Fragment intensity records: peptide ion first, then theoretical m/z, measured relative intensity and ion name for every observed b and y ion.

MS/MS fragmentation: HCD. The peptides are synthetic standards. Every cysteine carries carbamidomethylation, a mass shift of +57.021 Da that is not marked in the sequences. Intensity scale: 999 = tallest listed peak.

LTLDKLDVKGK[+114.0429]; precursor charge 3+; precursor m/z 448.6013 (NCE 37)
215.139 450 b2
261.156 110 y1
446.272 999 y3
451.277 220 y7++
508.790 180 y8++
545.341 470 y4
565.332 90 y9++
615.856 90 y10++
660.367 889 y5
773.452 969 y6
901.547 250 y7
1016.573 360 y8

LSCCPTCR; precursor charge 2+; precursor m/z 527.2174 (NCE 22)
175.119 30 y1
201.123 180 b2
335.150 30 y2
347.144 10 y5++
361.154 80 b3
427.159 999 y6++
436.197 30 y3
470.675 340 y7++
521.185 120 b4
533.250 490 y4
693.281 350 y5
853.311 320 y6
940.343 150 y7

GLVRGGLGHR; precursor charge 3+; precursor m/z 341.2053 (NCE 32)
156.593 120 y2++
171.113 50 b2
175.119 440 y1
185.103 80 y3++
298.667 20 y6++
312.178 100 y2
369.199 370 y3
376.717 170 y7++
426.252 999 y8++
482.283 40 y4
482.794 40 y9++
483.304 100 b5
539.305 40 y5
540.325 360 b6
596.326 230 y6
653.409 20 b7
710.431 20 b8

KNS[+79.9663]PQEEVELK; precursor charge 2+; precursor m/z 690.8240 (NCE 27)
147.113 220 y1
243.145 280 b2
260.197 539 y2
389.239 150 y3
410.144 230 b3
488.308 130 y4
496.708 20 b8++
561.229 40 b9++
617.350 140 y5
626.776 60 y10++
635.255 40 b5
746.393 100 y6
764.297 90 b6
874.452 30 y7
893.340 150 b7
971.504 999 y8
992.408 190 b8
1121.451 490 b9
1138.503 150 y9
1234.535 220 b10
1252.546 180 y10

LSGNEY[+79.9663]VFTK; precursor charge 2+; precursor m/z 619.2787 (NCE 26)
147.113 150 y1
201.123 450 b2
248.160 170 y2
258.145 30 b3
372.188 70 b4
395.229 240 y3
490.710 140 y7++
494.297 150 y4
501.230 50 b5
519.221 210 y8++
562.737 689 y9++
737.327 400 y5
744.260 30 b6
843.328 40 b7
866.370 340 y6
980.412 180 y7
990.397 30 b8
1037.434 999 y8
1091.444 20 b9
1124.466 579 y9

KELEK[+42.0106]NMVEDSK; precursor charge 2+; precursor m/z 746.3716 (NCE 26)
147.113 170 y1
234.145 999 y2
258.145 130 b2
349.172 300 y3
371.229 130 b3
478.214 390 y4
500.271 140 b4
577.283 160 y5
617.803 80 y10++
629.803 30 b10++
670.377 130 b5
673.319 40 b11++
682.324 80 y11++
708.323 120 y6
784.420 80 b6
822.366 290 y7
915.460 190 b7
992.472 340 y8
1014.529 260 b8
1121.514 330 y9
1143.571 260 b9
1234.598 619 y10
1258.598 879 b10
1345.630 230 b11
1363.641 519 y11

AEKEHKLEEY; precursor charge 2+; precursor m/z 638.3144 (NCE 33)
182.081 543 y1
201.087 217 b2
311.124 130 y2
329.182 65 b3
418.735 130 b7++
458.225 282 b4
483.256 391 b8++
538.275 630 y8++
547.777 999 b9++
595.283 261 b5
602.796 195 y9++
681.345 326 y5
723.378 217 b6
818.404 521 y6
836.462 217 b7
947.447 326 y7
965.505 326 b8
1075.542 304 y8
1094.548 65 b9

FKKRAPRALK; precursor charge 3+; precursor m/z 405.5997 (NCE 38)
147.113 190 y1
260.197 40 y2
406.267 450 y7++
442.783 120 b7++
470.314 999 y8++
534.362 569 y9++
584.388 100 y5
655.425 160 y6

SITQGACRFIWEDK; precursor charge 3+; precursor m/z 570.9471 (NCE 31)
147.113 100 y1
201.123 200 b2
262.140 230 y2
302.171 30 b3
391.182 60 y3
577.262 160 y4
612.795 30 y9++
641.306 400 y10++
690.346 30 y5
705.335 200 y11++
755.859 999 y12++
812.401 10 y13++
837.414 10 y6
993.515 10 y7
1021.488 20 b9
1153.546 20 y8
1281.604 50 y10

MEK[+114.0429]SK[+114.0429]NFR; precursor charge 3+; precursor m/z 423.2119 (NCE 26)
175.119 330 y1
261.090 340 b2
322.187 370 y2
383.204 250 y5++
436.230 809 y3
504.273 999 y6++
568.794 500 y7++
678.368 290 y4
765.400 569 y5

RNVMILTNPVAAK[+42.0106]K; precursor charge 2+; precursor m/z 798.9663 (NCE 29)
147.113 250 y1
317.218 789 y2
388.255 599 y3
459.293 709 y4
520.289 280 b9++
569.824 100 b10++
605.342 190 b11++
614.344 250 b5
655.414 410 y6
727.428 230 b6
769.457 100 y7
828.476 210 b7
870.504 70 y8
942.519 999 b8
983.588 180 y9
1138.640 539 b10
1209.677 599 b11
1280.714 699 b12
1450.820 360 b13

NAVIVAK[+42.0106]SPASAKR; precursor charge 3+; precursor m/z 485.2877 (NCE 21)
186.087 180 b2
285.156 290 b3
315.190 20 y6++
358.706 20 y7++
398.240 50 b4
443.759 60 y8++
479.277 360 y9++
497.308 20 b5
528.812 490 y10++
585.354 999 y11++
629.373 50 y6
634.888 599 y12++
670.406 40 y13++
716.405 50 y7
957.548 30 y9

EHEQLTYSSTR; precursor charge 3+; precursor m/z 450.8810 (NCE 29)
175.119 110 y1
267.109 110 b2
276.167 50 y2
307.151 20 y5++
363.199 210 y3
396.151 90 b3
450.231 999 y4
524.210 270 b4
613.294 599 y5
637.294 150 b5
714.342 130 y6
738.342 60 b6